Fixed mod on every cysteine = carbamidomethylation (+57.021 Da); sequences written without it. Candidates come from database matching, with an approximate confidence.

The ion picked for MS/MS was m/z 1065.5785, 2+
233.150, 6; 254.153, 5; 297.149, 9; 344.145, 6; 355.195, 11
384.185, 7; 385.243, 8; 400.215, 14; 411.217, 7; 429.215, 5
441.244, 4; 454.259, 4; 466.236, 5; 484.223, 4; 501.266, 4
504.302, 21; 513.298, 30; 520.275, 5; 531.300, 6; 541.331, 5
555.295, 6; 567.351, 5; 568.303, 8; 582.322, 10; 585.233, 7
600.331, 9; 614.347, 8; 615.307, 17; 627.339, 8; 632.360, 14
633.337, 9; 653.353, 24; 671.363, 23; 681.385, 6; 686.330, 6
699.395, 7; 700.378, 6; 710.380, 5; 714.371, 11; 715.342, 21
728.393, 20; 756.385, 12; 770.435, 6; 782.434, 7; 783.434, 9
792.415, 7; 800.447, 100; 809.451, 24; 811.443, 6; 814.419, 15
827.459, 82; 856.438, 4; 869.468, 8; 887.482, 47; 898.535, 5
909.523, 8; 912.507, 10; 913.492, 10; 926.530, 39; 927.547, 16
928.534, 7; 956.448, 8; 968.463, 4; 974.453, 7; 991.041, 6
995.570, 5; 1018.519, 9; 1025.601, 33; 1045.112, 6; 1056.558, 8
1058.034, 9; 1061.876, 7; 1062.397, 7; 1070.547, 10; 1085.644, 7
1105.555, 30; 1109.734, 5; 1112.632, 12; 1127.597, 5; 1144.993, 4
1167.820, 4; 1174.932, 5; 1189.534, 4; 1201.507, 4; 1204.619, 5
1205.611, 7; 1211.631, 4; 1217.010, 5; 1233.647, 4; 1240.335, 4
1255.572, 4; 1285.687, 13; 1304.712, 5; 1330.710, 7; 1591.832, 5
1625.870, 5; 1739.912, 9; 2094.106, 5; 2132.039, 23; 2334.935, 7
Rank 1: ISALQSAGVVVSMSPAQLGTTI 0.99
PTMs: none
Elemental formula: C92H160N24O31S
Calculated monoisotopic mass: 2129.1402 Da
Precursor error: +1.1 ppm
Explained intensity: 58%
Observed mass: 2129.142 Da
Fragment annotation: 800.447 is y8, 827.459 is b9, 887.482 is y9, 926.530 is b10, 1025.601 is b11, 1105.555 is y11, 513.298 is b5, 809.451 is b9-H2O, 653.353 is b7-H2O, 671.363 is b7, 504.302 is y5, 728.393 is b8, 400.215 is internal SALQ, 632.360 is y6, 1285.687 is y13-H2O, 1112.632 is b12, 582.322 is b6-H2O, 1018.519 is y10, 1739.912 is b18, 600.331 is b6, 783.434 is y8-NH3, 869.468 is y9-H2O, 385.243 is b4, 614.347 is y6-H2O, 568.303 is internal PAQLGT, 1056.558 is precursor-H2O 2+, 384.185 is internal SPAQ, 1330.710 is b14, 782.434 is y8-H2O, 233.150 is y2, 1204.619 is y12, 710.380 is b8-H2O, 898.535 is a10, 254.153 is b3-H2O

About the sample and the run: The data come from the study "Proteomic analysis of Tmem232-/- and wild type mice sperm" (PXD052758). In terms of species, the sample is from Mus musculus. Sample details: material: sperm from caudal epididymis; time: 8 weeks old; multiplexed genotypes: Tmem232 knockout and wild type. The proteins had been digested by trypsin. Run on timsTOF Pro. Charge deconvolution was applied to those fragments whose charge was readable.